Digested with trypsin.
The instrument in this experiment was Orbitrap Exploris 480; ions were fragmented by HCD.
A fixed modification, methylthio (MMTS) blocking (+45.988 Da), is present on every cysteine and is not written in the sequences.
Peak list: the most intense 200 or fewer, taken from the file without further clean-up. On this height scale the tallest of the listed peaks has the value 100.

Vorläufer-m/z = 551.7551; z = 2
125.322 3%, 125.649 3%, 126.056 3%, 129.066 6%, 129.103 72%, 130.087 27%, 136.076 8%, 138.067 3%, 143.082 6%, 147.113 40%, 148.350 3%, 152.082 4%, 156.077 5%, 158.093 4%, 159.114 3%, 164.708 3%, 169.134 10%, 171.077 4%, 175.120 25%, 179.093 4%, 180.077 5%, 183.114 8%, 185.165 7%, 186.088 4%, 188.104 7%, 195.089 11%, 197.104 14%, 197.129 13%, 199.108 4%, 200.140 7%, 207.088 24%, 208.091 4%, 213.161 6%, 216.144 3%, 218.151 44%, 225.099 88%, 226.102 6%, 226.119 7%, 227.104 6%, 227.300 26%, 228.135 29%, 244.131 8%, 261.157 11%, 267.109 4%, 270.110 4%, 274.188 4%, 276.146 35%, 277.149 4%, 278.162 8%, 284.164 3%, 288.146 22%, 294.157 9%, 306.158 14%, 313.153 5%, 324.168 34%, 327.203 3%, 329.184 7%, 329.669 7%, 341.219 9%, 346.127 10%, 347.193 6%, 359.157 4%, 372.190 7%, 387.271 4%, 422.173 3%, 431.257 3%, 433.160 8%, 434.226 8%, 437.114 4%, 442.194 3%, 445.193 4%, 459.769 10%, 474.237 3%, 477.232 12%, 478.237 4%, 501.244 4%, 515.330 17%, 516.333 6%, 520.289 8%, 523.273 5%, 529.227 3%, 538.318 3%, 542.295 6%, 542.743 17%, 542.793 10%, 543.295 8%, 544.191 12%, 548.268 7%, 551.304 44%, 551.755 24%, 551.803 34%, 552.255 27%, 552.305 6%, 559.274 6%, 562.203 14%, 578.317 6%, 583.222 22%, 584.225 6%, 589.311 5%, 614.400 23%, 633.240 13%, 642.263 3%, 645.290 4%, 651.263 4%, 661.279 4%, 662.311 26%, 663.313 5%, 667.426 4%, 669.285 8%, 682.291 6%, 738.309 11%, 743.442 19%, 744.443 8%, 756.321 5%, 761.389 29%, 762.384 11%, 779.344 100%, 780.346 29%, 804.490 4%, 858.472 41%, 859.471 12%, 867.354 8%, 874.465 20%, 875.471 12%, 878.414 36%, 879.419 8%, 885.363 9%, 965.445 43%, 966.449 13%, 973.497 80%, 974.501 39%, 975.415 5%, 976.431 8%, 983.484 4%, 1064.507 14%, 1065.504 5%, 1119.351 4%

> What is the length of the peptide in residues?
The peptide has 10 residues.

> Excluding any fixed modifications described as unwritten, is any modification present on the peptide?
None to report.

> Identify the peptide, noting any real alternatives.
- HSVPVCSEAK: very high

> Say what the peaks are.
{"129.103": "y1-18", "130.087": "y1-17", "147.113": "y1", "197.104": "a2", "200.140": "y2-18", "207.088": "b2-18", "208.091": "b2-18 isotope", "218.151": "y2", "225.099": "b2", "226.102": "b2 isotope", "284.164": "int SVP", "306.158": "b3-18", "324.168": "b3", "329.184": "y3-18", "346.127": "int PVC", "347.193": "y3", "433.160": "int PVCS", "434.226": "y4", "437.114": "int CSEA", "445.193": "int VPVC", "520.289": "b5", "551.755": "parent^2+", "552.255": "parent^2+ isotope", "562.203": "int PVCSE", "583.222": "y5", "584.225": "y5 isotope", "633.240": "int PVCSEA", "669.285": "b6", "682.291": "y6", "738.309": "b7-18", "756.321": "b7", "779.344": "y7", "780.346": "y7 isotope", "867.354": "b8-18", "878.414": "y8", "879.419": "y8 isotope", "885.363": "b8", "965.445": "y9", "966.449": "y9 isotope"}

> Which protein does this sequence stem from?
Clustered mitochondria protein (FMT, F4J5S1), residues 1017 to 1026 (shared; other genes: 5).

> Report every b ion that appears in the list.
b2, b3, b5, b6, b7 and b8.

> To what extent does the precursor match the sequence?
Calculated m/z 551.7546 implies an error of +0.9 ppm.

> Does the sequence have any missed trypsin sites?
No, none.